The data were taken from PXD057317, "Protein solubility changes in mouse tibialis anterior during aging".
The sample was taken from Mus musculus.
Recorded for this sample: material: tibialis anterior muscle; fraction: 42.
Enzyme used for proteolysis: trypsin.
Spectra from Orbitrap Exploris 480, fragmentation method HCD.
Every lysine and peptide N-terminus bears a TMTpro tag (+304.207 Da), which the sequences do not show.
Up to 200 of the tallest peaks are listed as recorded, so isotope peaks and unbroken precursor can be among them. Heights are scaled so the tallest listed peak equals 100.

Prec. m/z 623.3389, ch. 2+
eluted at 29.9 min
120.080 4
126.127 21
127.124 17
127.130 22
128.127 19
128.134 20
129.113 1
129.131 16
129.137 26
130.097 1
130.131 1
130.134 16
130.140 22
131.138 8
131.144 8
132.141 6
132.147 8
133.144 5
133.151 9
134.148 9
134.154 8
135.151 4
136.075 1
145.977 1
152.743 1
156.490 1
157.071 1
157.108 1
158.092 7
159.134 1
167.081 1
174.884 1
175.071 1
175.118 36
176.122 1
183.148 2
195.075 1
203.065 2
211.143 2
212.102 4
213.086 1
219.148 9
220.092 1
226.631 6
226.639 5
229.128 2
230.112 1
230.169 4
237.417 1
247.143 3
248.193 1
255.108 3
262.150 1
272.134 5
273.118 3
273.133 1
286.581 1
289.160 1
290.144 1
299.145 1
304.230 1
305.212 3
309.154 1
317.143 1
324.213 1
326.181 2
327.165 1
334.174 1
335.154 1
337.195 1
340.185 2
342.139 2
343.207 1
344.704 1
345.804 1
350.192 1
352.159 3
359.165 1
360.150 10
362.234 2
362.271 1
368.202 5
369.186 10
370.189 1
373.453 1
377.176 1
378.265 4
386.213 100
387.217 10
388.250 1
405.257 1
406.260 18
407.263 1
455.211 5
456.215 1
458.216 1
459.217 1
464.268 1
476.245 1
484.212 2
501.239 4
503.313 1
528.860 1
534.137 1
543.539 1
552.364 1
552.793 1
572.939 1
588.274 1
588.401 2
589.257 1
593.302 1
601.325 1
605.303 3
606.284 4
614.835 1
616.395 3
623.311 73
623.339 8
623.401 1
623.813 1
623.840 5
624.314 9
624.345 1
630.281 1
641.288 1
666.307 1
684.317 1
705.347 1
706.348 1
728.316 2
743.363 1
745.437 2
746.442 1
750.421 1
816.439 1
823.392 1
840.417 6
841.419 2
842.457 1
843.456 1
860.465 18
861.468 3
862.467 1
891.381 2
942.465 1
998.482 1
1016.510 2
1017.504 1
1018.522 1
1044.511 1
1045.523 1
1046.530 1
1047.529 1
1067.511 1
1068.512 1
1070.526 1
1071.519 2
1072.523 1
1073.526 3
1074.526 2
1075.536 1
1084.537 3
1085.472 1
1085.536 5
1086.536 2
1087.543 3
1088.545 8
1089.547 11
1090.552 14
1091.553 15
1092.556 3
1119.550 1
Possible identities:
- TPLEDPNR, probability 99%
Mods: only the fixed ones; Explained intensity: 65%; Bonds covered: 7 of 7; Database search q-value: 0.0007; Protein's organism: Mus musculus; Observed mass: 1244.663 Da; Order not shown by the fragments: none
Assignments:
175.118: y1
289.160: y2
386.213: y3
501.239: y4
630.281: y5
743.363: y6
840.417: y7
406.260: b1
503.313: b2
616.395: b3
745.437: b4
860.465: b5
157.108: y1-H2O
158.092: y1-NH3
272.134: y2-NH3
368.202: y3-H2O
369.186: y3-NH3
484.212: y4-NH3
823.392: y7-NH3
842.457: b5-H2O
378.265: a1
588.401: a3
623.339: prec²⁺
183.148: internal-PL-CO
211.143: internal-PL
212.102: internal-PN
213.086: internal-DP
340.185: internal-PLE
455.211: internal-PLED
666.307: internal-PLEDPN
129.113: R immonium
305.212: whole tag
126.127: tag reporter
127.124: tag reporter
127.130: tag reporter
128.127: tag reporter
128.134: tag reporter
129.131: tag reporter
129.137: tag reporter
130.131: tag reporter
130.134: tag reporter
130.140: tag reporter
131.138: tag reporter
131.144: tag reporter
132.141: tag reporter
132.147: tag reporter
133.144: tag reporter
133.151: tag reporter
134.148: tag reporter
134.154: tag reporter
135.151: tag reporter
176.122: y1 13C
273.133: y2-NH3 13C
370.189: y3-NH3 13C
387.217: y3 13C
407.263: b1 13C
456.215: internal-PLED 13C
623.840: prec²⁺ 13C
624.345: prec²⁺ 13C2
746.442: b4 13C
841.419: y7 13C
843.456: b5-H2O 13C
861.468: b5 13C
862.467: b5 13C2